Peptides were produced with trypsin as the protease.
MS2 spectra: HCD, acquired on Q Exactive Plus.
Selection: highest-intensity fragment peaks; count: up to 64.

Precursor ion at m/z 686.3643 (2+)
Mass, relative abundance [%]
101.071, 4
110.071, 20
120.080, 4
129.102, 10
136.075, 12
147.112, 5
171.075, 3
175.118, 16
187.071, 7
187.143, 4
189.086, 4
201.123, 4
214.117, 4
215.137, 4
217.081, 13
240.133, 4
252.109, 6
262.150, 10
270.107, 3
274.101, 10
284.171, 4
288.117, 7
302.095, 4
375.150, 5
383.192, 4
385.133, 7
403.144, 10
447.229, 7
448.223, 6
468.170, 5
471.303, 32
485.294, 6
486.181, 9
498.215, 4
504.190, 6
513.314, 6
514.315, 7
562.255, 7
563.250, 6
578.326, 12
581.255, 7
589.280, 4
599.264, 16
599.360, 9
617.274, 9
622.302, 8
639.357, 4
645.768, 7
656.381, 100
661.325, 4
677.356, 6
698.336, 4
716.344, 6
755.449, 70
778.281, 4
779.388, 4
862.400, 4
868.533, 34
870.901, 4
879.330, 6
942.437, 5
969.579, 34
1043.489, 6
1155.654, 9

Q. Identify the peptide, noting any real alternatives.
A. TDGETLVGQPAKR
Assignment confidence: confident, 99%

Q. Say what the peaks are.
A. y_6 (656.381); y_7 (755.449); y_8 (868.533); y_9 (969.579); y_4 (471.303); y_1 (175.118); b_6-H2O (599.264); b_2 (217.081); y_11++ (578.326); b_3 (274.101); b_4 (403.144); y_11 (1155.654); b_6 (617.274); b_5-H2O (486.181); y_5 (599.360); b_4-H2O (385.133); internal GE (187.071); internal GET (288.117); y_9++ (485.294); precursor-H2O++ (677.356); b_5 (504.190); b_7 (716.344); a_4 (375.150); a_2 (189.086); a_6 (589.280); internal TL (215.137); b_7-H2O (698.336); imm Q (101.071); internal DGE (302.095); internal TL-CO (187.143); y_6-NH3 (639.357); internal GET-H2O (270.107)

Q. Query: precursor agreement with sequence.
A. With a calculated m/z of 686.3650, the error comes to -1.0 ppm.

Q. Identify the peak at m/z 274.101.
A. mz=274.101; ion=b_3; description=the first 3 residues (TDG), charge 1+

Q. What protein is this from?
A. Chaperone protein DnaK (dnaK, O34241), residues 43 to 55.

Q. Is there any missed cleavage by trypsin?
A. The number of missed sites is 1: after K12.